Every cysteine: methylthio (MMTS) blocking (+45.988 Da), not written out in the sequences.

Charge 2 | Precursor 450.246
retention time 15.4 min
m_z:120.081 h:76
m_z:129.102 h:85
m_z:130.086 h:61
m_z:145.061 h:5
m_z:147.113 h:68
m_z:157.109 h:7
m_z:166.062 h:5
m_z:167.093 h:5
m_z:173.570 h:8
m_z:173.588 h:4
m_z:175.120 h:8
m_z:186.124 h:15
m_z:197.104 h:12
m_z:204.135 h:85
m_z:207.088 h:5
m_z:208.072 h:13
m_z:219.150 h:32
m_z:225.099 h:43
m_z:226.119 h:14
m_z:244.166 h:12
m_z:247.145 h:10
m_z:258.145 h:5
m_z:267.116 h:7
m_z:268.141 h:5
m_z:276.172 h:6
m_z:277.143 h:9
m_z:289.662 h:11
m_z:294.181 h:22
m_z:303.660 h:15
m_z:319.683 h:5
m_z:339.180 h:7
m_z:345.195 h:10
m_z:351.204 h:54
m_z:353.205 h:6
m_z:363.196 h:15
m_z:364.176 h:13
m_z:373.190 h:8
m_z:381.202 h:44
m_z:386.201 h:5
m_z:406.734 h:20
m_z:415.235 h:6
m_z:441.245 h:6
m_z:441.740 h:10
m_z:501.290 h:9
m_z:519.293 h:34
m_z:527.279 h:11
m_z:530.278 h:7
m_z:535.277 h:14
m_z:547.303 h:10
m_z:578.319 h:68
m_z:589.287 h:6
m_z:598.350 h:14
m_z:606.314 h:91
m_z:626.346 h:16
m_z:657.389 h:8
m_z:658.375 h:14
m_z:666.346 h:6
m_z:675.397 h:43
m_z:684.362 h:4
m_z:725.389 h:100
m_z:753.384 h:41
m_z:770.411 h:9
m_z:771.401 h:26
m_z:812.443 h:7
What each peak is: a(7) = 725.389; b(6) = 606.314; y(1)-H2O = 129.102; imm(F) = 120.081; y(1) = 147.113; a(6) = 578.319; y(1)-NH3 = 130.086; b(3) = 381.202; b(2) = 225.099; y(6) = 675.397; b(7) = 753.384; y(5) = 519.293; y(2) = 294.181; y(7)++ = 406.734; b(6)++ = 303.660; y(6)-NH3 = 658.375; internal PGA = 226.119; b(5) = 535.277; b(3)-NH3 = 364.176; a(2) = 197.104; p-NH3++ = 441.740; internal PGAF = 373.190; y(2)-H2O = 276.172; a(3) = 353.205; b(6)-NH3 = 589.287; p-H2O++ = 441.245; b(5)++ = 268.141; b(2)-H2O = 207.088
Candidate sequences:
1. SHRPGAFK [almost certain, 99%]
Mods: none; Formula: C40H62N14O10; Calculated mass: 898.4773 Da; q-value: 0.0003; From protein: Myeloid-derived growth factor (Mydgf, Q9CPT4); Position in protein: 142-149; Taxon: Mus musculus; Observed mass: 898.477 Da; Order taken from the database: P4-G5

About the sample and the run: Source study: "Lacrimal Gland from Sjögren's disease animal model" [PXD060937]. organism=Mus musculus. The sample: material: lacrimal gland; strain: NOR/LtJ (NOD-derived); health: Sjögren's disease model (dry eye); time: 38 weeks of age; extract: urea lysate, S-Trap tryptic digest. Digestion enzyme: trypsin. Fragmentation: HCD; instrument: Orbitrap Fusion ETD.